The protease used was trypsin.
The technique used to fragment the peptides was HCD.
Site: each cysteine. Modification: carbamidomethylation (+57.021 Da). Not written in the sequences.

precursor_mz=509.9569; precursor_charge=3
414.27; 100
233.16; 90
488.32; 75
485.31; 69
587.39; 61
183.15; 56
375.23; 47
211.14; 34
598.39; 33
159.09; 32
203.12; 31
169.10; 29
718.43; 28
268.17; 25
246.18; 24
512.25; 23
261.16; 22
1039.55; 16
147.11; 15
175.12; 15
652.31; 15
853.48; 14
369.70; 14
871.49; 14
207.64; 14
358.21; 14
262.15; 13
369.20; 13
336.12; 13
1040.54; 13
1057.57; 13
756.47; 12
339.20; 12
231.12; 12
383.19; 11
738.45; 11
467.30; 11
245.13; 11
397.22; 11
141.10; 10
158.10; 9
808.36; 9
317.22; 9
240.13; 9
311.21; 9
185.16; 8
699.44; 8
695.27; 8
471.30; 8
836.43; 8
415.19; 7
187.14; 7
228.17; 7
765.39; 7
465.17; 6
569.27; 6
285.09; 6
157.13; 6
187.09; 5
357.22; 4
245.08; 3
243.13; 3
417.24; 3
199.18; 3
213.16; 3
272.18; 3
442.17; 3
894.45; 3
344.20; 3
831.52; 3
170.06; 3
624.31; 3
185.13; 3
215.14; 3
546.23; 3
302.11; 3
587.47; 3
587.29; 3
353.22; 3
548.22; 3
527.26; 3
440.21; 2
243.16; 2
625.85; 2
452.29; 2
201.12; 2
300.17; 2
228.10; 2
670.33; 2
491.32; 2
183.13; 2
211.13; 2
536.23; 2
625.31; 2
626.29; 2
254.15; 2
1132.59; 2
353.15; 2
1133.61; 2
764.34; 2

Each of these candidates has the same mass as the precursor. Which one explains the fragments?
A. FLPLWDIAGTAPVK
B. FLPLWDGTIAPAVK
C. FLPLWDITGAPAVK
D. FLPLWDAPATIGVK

Answer B: FLPLWDGTIAPAVK. How many b and y ions does each candidate match? 10 for A, 15 for B, 13 for C and 8 for D.

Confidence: 0.99
Assignments:
- internal AP-CO, 141.10
- y1, 147.11
- internal IA-CO, 157.13
- imm(W), 159.09
- internal AP, 169.10
- internal LP-CO, 183.15
- internal IA, 185.13
- internal TI-CO, 187.14
- y4++, 207.64
- internal LP, 211.14
- internal TI, 215.14
- y2-H2O, 228.17
- a2, 233.16
- internal APA, 240.13
- y5++, 243.16
- y2, 246.18
- b2, 261.16
- internal PAV, 268.17
- internal LW-CO, 272.18
- internal LW, 300.17
- internal WD, 302.11
- y3, 317.22
- internal APAV, 339.20
- internal IAPA, 353.22
- b3, 358.21
- internal PLW, 397.22
- y4, 414.27
- b4, 471.30
- y5, 485.31
- internal PLWD, 512.25
- internal PLWDG, 569.27
- y6, 598.39
- y12-NH3++, 625.85
- y7, 699.44
- y8-H2O, 738.45
- y8, 756.47
- y9-H2O, 853.48
- y9, 871.49
- y10-H2O, 1039.55
- y10-NH3, 1040.54
- y10, 1057.57
Probably mixed in: MVYGDELMVIISR (3+), giving y1 175.12, b2 231.12, y2 262.15, y3 375.23, y4 488.32, y5 587.39, b6 695.27, y6 718.43, b7 808.36, y7 831.52